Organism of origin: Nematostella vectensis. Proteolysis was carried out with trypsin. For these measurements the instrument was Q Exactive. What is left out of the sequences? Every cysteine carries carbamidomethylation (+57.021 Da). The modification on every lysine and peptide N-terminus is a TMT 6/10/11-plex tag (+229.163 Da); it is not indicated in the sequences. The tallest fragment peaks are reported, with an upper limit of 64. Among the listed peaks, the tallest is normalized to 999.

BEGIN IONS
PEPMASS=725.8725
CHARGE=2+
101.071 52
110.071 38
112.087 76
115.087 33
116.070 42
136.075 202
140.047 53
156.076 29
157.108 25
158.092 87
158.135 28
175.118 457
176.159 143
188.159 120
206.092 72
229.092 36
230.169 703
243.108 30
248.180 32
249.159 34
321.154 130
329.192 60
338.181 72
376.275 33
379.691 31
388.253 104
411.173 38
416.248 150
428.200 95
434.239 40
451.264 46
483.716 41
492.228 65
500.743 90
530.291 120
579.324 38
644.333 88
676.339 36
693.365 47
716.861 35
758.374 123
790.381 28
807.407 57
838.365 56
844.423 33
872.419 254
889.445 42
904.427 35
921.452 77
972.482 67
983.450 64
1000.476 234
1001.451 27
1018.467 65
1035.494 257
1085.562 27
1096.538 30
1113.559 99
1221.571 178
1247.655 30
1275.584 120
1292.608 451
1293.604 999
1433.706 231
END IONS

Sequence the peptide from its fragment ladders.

The neutral mass of the precursor (m/z 725.8725, 2+) is 1449.730 Da.

y series from the C-terminal end, starting value H2O + H+ (19.018):
y1 175.118: +156.100 = R
y2 338.181: +163.063 = Y
y3 451.264: +113.083 = L/I
y4 579.324: +128.060 = Q
y5 693.365: +114.041 = N
y6 807.407: +114.042 = N
y7 921.452: +114.045 = N
y8 1035.494: +114.042 = N
From: last y ion; to: whole peptide (MH+); difference: 415.24 = W with the terminal +229.16

With a proton (1.007) as the starting point, the b ladder from the N-terminus reads:
b1 416.248: +415.241 = W with the terminal +229.16
b2 530.291: +114.043 = N
b3 644.333: +114.042 = N
b4 758.374: +114.041 = N
b5 872.419: +114.045 = N
b6 1000.476: +128.057 = Q
b7 1113.559: +113.083 = L/I
Mass difference, last b ion to MH+ minus H2O: 319.17 = possibly R + Y (order not shown)

matched_peptide = WNNNNQLYR; calculated_mass = 1449.732 Da. The steps do not tell L from I, so the letters chosen there are not shown by the ladders.

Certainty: 0.99
Annotated peaks: Q immonium = 101.071 | R-NH3 immonium = 112.087 | Y immonium = 136.075 | y1-H2O = 157.108 | y1-NH3 = 158.092 | y1 = 175.118 | int. NN = 229.092 | cleaved tag = 230.169 | int. NQ = 243.108 | y2-NH3 = 321.154 | y2 = 338.181 | a1 = 388.253 | b1 = 416.248 | y3-NH3 = 434.239 | y3 = 451.264 | b2 = 530.291 | y4 = 579.324 | b3 = 644.333 | y5-NH3 = 676.339 | y5 = 693.365 | p-H2O²⁺ = 716.861 | b4 = 758.374 | y6-NH3 = 790.381 | y6 = 807.407 | a5 = 844.423 | b5 = 872.419 | y7-NH3 = 904.427 | y7 = 921.452 | a6 = 972.482 | b6-NH3 = 983.450 | b6 = 1000.476 | y8-NH3 = 1018.467 | y8 = 1035.494 | a7 = 1085.562 | b7-NH3 = 1096.538 | b7 = 1113.559